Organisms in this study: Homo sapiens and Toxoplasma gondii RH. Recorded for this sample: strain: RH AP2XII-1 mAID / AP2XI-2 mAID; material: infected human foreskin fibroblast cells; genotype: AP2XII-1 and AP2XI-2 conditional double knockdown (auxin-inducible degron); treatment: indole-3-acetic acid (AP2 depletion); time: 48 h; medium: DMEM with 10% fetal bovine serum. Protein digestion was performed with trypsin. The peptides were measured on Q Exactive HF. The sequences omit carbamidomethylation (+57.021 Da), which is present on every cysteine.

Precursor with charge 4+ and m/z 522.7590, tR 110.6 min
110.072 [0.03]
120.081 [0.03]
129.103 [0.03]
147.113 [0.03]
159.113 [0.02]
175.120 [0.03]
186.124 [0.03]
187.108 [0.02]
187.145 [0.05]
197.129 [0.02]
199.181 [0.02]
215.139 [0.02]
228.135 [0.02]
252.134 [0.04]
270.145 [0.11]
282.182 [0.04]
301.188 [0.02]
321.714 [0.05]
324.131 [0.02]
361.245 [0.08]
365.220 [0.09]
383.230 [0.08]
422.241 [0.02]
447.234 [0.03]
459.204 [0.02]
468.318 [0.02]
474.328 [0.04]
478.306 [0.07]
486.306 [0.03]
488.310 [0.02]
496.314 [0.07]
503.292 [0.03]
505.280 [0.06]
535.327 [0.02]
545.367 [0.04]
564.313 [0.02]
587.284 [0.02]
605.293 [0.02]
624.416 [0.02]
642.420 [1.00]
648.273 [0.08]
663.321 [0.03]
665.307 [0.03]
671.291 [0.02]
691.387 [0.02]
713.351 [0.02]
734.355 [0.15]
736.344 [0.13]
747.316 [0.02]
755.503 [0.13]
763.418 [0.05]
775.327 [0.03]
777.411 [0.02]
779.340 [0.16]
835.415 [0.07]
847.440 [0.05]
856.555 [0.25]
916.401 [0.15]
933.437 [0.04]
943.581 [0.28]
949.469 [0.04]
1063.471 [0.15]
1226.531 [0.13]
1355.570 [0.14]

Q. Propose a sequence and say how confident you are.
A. ILNVVGHEYFHNW(+31.99)TGNR, probability 0.90

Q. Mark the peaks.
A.
110.072  Imm-H
120.081  Imm-F
175.120  y1
199.181  a2
324.131  int(GHE)
447.234  y4
648.273  y5-NH3
665.307  y5
775.327  y12++
779.340  y6
916.401  y7
1063.471  y8
1226.531  y9
1355.570  y10

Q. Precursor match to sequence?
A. Referenced to the computed m/z of 522.7566, the error is +4.6 ppm.

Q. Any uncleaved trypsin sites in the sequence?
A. No missed sites.

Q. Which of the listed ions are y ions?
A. y1, y4, y5, y6, y7, y8, y9, y10 and y12.

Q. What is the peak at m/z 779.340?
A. At m/z 779.340: y6, corresponding to the last 6 residues (NWTGNR), charge 1+.